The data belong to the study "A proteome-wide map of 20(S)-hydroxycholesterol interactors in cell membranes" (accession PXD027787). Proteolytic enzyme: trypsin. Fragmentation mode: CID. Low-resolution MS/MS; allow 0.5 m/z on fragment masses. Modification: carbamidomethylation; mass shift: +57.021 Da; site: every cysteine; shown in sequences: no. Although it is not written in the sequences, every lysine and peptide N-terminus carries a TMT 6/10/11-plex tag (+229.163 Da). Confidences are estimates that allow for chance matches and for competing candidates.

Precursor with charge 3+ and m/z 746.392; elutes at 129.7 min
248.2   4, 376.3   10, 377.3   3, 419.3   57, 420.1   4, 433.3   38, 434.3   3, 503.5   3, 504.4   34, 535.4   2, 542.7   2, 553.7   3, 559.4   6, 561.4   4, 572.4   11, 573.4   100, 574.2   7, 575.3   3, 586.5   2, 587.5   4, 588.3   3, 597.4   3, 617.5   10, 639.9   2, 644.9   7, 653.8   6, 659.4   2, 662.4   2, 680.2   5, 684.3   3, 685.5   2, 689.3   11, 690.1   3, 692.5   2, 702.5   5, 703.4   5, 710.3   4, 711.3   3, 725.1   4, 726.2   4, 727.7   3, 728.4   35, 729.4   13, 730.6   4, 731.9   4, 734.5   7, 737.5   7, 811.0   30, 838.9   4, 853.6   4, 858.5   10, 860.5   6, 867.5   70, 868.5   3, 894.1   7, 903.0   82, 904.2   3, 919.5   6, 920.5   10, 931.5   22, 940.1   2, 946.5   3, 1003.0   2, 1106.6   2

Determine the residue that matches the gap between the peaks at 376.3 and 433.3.
The gap is 57.0, which matches glycine (G), residue mass 57.0.

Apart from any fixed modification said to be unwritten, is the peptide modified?
No, nothing to report.

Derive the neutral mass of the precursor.
2236.154 Da, obtained as 3 × (m/z − 1.00728).

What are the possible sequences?
EHYSSLCSLADQLAGK (firm, 99%)

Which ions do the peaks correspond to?
b_14 2+ (903.0), b_13 2+ (867.5), y_2 (433.3), y_5-NH3 or b_4-H2O (728.4), y_3 (504.4), b_12 2+ (811.0), y_7 (931.5), b_10 2+ (689.3), y_4 (617.5), b_13-H2O 2+ (858.5), y_1 (376.3), y_6 (860.5), b_9 2+ (653.8), b_8 2+ (597.4), y_2 iso1 (434.3), y_1 iso1 (377.3), b_7 2+ (553.7), b_6 (946.5), y_15 2+ (940.1), b_3 (659.4), b_7 (1106.6)

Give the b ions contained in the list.
b3, b6, b7, b8, b9, b10, b12, b13 and b14.